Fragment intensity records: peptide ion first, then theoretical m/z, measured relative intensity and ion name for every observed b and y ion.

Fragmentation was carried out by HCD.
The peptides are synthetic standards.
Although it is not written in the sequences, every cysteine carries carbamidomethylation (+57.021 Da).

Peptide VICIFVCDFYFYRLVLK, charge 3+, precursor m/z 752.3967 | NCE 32
147.113 32 y1
213.160 65 b2
260.197 51 y2
359.265 10 y3
373.190 73 b3
469.795 1 y7^2
472.349 6 y4
486.274 5 b4
624.861 14 y9^2
628.450 14 y5
762.389 39 y11^2
791.514 18 y6
811.924 43 y12^2
885.458 100 y13^2
892.420 3 b13^2
938.582 28 y7
942.000 34 y14^2
1022.015 57 y15^2
1078.557 2 y16^2
1101.646 26 y8
1248.714 22 y9
1363.741 20 y10
1523.771 26 y11
1622.840 7 y12
1769.908 5 y13

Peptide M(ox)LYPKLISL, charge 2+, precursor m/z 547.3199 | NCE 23
132.102 23 y1
219.134 84 y2
261.127 58 b2
332.218 3 y3
335.729 2 y6^2
417.260 2 y7^2
424.190 63 b3
438.257 7 b7^2
481.773 16 b8^2
573.397 4 y5
649.338 2 b5
670.450 100 y6
762.422 17 b6
833.513 79 y7
875.506 82 b7
946.597 8 y8
962.538 29 b8

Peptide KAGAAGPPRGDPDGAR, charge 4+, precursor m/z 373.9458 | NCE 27
152.092 2 y3^2
175.119 20 y1
200.121 1 b5^2
200.139 3 b2
246.156 6 y2
257.161 5 b3
258.132 9 y5^2
303.178 83 y3
328.198 29 b4
346.509 7 y10^3
399.235 19 b5
418.204 19 y4
422.207 2 y8^2
432.246 2 b10^2
456.257 45 b6
470.733 75 y9^2
489.759 100 b11^2
515.257 25 y5
519.260 26 y10^2
538.286 7 b12^2
547.771 13 y11^2

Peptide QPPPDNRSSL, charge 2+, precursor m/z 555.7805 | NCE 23
132.102 4 y1
219.134 6 y2
226.119 2 b2
394.698 2 y7^2
443.225 100 y8^2
462.267 2 y4
490.233 2 b9^2
491.751 4 y9^2
576.310 6 y5
691.337 2 y6
788.390 24 y7
885.442 40 y8

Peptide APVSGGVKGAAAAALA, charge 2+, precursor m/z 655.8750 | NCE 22
169.097 3 b2
268.166 10 b3
274.176 11 y3
345.213 4 y4
355.198 4 b4
412.219 2 b5
416.250 2 y5
448.253 1 b11^2
483.772 12 b12^2
487.287 1 y6
519.291 76 b13^2
554.809 27 b14^2
568.309 9 b7
611.351 100 b15^2
620.356 3 y15^2
696.404 3 b8
743.441 2 y9
753.425 1 b9
824.462 4 b10
895.500 5 b11
899.531 1 y11
956.552 2 y12
966.537 7 b12
1037.574 26 b13
1043.584 4 y13
1108.611 3 b14
1142.653 2 y14

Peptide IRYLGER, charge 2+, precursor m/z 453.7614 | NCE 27
175.119 100 y1
270.192 22 b2
361.183 13 y3
366.706 3 b6^2
397.219 17 y6^2
433.256 10 b3
474.267 20 y4
546.340 23 b4
603.361 16 b5
637.330 93 y5
732.404 95 b6

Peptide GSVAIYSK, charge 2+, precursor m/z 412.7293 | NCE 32
145.061 18 b2
147.113 23 y1
234.145 81 y2
244.129 13 b3
315.166 6 b4
340.703 1 y6^2
397.208 87 y3
510.292 41 y4
581.329 100 y5
680.398 17 y6

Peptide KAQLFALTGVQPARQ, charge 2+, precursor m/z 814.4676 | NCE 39
147.076 29 y1
200.139 25 b2
303.178 9 y2
328.198 35 b3
374.215 5 y3
441.282 18 b4
471.267 58 y4
588.350 9 b5
599.326 15 y5
659.388 6 b6
698.394 9 y6
755.416 54 y7
856.464 85 y8
969.548 59 y9
1040.585 90 y10
1187.653 100 y11
1300.737 43 y12
1428.796 9 y13
1499.833 11 y14

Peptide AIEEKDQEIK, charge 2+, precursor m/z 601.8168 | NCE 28
147.113 38 y1
185.128 60 b2
260.197 46 y2
314.171 15 b3
380.714 2 y6^2
389.239 4 y3
443.214 7 b4
445.235 10 y7^2
472.222 5 b8^2
509.756 63 y8^2
517.298 24 y4
566.298 35 y9^2
571.309 7 b5
632.325 28 y5
686.336 21 b6
760.420 29 y6
814.394 5 b7
889.463 52 y7
943.437 44 b8
1018.505 100 y8
1056.521 20 b9

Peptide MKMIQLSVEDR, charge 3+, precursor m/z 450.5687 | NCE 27
175.119 15 y1
259.632 5 y4^2
260.143 6 b2
290.146 18 y2
303.148 3 y5^2
316.667 8 b5^2
359.690 2 y6^2
391.183 7 b3
416.725 3 b7^2
419.188 59 y3
504.267 7 b4
518.257 59 y4
605.289 100 y5
609.829 14 y10^2
632.326 19 b5
718.373 33 y6
745.410 5 b6
832.442 3 b7
846.432 2 y7
959.516 1 y8

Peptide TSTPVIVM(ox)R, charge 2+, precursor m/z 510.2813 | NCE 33
175.119 8 y1
189.087 15 b2
322.154 5 y2
365.718 75 y6^2
416.241 9 y7^2
421.223 28 y3
534.307 71 y4
633.375 39 y5
730.428 100 y6
831.476 11 y7
918.508 2 y8

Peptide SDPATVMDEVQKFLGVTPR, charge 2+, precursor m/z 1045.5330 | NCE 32
175.119 16 y1
371.156 13 b4
373.219 21 y3
472.204 19 b5
529.309 28 y5
642.393 15 y6
702.313 12 b7
760.401 15 y13^2
789.462 46 y7
809.935 20 y14^2
860.459 23 y15^2
917.557 26 y8
944.503 65 y17^2
1144.684 30 y10
1273.726 27 y11
1388.753 37 y12
1519.794 100 y13
1618.862 23 y14
1719.910 17 y15